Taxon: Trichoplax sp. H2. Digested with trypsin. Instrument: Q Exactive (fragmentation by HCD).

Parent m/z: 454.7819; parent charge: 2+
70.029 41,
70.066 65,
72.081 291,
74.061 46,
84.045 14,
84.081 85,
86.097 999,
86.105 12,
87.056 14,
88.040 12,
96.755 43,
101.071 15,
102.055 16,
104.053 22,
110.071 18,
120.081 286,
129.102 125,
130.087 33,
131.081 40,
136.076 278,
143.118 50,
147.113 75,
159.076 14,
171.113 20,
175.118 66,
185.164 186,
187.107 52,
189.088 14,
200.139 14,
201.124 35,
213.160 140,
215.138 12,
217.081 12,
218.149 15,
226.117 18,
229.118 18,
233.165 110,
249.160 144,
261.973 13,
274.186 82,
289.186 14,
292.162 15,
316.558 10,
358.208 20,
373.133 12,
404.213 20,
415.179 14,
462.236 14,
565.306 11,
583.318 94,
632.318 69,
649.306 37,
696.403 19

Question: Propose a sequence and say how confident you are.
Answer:
1. LVLPQGGPK, fairly high, 95%

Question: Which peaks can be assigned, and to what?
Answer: Imm-L/I (86.097), Imm-V (72.081), a2 (185.164), b2 (213.160), y1-18 (129.102), y6 (583.318), Imm-K-17 (84.081), y1 (147.113), Imm-P (70.066), y1-17 (130.087), y4 (358.208), y7 (696.403), int(PQ) (226.117), Imm-Q (101.071), y6(2+) (292.162), Imm-Q-17 (84.045)

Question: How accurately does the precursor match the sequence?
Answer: A theoretical m/z of 454.7818 puts the error at +0.2 ppm.

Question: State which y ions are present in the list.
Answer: y1, y4, y6 and y7.